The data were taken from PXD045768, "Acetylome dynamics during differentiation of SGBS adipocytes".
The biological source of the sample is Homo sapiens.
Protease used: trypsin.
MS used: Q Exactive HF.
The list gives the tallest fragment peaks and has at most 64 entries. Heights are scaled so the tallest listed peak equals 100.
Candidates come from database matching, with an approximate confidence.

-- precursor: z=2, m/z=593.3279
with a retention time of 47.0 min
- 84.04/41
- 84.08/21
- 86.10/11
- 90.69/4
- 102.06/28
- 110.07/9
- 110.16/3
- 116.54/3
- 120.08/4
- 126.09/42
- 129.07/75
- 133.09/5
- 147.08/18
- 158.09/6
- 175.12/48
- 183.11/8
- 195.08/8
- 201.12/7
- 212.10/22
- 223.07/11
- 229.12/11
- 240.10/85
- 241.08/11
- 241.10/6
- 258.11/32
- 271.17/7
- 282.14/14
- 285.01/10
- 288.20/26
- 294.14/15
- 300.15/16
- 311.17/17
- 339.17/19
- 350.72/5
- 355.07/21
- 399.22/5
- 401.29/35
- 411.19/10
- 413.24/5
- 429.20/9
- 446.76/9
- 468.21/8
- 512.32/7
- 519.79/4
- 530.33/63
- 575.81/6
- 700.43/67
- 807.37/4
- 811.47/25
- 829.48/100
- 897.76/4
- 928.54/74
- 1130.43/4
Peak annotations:
- imm(E-H2O), 84.04
- imm(L/I), 86.10
- a1+, 102.06
- imm(K(ac)-NH3), 126.09
- y1-NH3+, 158.09
- y1+, 175.12
- internal VE-CO, 201.12
- internal VE, 229.12
- b2-H2O+, 240.10
- b2-NH3+, 241.08
- b2+, 258.11
- y2-NH3+, 271.17
- internal EK[+42.0106]-H2O, 282.14
- y2+, 288.20
- internal EK[+42.0106], 300.15
- b3-H2O+, 339.17
- y5++, 350.72
- internal VEK[+42.0106], 399.22
- y3+, 401.29
- internal EK[+42.0106]E-H2O, 411.19
- internal K[+42.0106]EL, 413.24
- internal EK[+42.0106]E, 429.20
- b4-H2O+, 468.21
- y4-H2O+, 512.32
- y8-H2O++, 519.79
- y4+, 530.33
- y5+, 700.43
- y6-H2O+, 811.47
- y6+, 829.48
- y7+, 928.54
Possible peptides:
1) EQVEK[+42.0106]ELLR, probability 0.99
Theoretical neutral mass: 1184.6401 Da
Error: +1.0 ppm
Matched intensity: 74%
Bond coverage: 7 of 8
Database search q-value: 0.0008
Source protein: ATP synthase peripheral stalk subunit OSCP, mitochondrial (ATP5PO, P48047)
Taxon: Homo sapiens
Observed mass: 1184.641 Da
Residues whose order the peaks leave open: E1-Q2